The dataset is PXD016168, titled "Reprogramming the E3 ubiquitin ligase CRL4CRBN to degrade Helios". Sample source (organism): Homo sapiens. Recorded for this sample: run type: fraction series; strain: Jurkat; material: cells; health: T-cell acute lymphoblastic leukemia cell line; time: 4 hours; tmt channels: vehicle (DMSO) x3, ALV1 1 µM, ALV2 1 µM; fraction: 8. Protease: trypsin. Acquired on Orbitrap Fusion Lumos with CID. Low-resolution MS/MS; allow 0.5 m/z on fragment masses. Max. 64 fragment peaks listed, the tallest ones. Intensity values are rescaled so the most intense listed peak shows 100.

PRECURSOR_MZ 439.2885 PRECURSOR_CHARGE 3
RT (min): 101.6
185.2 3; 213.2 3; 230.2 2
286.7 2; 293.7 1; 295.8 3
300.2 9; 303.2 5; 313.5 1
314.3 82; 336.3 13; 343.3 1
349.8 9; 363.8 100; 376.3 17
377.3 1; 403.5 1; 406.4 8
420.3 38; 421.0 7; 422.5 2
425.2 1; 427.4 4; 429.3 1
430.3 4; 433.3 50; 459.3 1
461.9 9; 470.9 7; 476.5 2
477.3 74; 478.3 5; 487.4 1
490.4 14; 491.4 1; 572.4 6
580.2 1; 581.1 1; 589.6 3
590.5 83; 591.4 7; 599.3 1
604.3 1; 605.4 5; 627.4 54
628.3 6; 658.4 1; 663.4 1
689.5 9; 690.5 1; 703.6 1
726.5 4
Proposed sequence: [+229.1629]-IFHVLTK[+229.1629]
Conf.: 99%
Mods: a TMT 6/10/11-plex tag on the N-terminus and a TMT 6/10/11-plex tag on K7; Chemical formula: C58[13C]8H108N12[15N]2O13; Calculated monoisotopic mass: 1314.8429 Da; Precursor mass error: +0.6 ppm; Share of listed intensity explained: 86%; Cleavages seen: 5 of 6; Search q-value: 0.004; Source protein: Constitutive coactivator of PPAR-gamma-like protein 1 (FAM120A, Q9NZB2); Protein's organism: Homo sapiens; Cleavage: one end was not made by the enzyme
Fragment annotation: 363.8 = b(4)²⁺ | 590.5 = y(3) | 314.3 = b(3)²⁺ | 477.3 = y(2) | 627.4 = b(3) | 433.3 = prec-H2O³⁺ | 420.3 = b(5)²⁺ | 376.3 = y(1) | 490.4 = b(2) | 336.3 = y(4)-H2O²⁺ | 461.9 = b(6)-H2O²⁺ | 689.5 = y(4) | 591.4 = y(3) iso1 | 470.9 = b(6)²⁺ | 628.3 = b(3) iso1 | 572.4 = y(3)-H2O | 726.5 = b(4) | 295.8 = y(3)²⁺ | 377.3 = y(1) iso1 | 690.5 = y(4) iso1 | 491.4 = b(2) iso1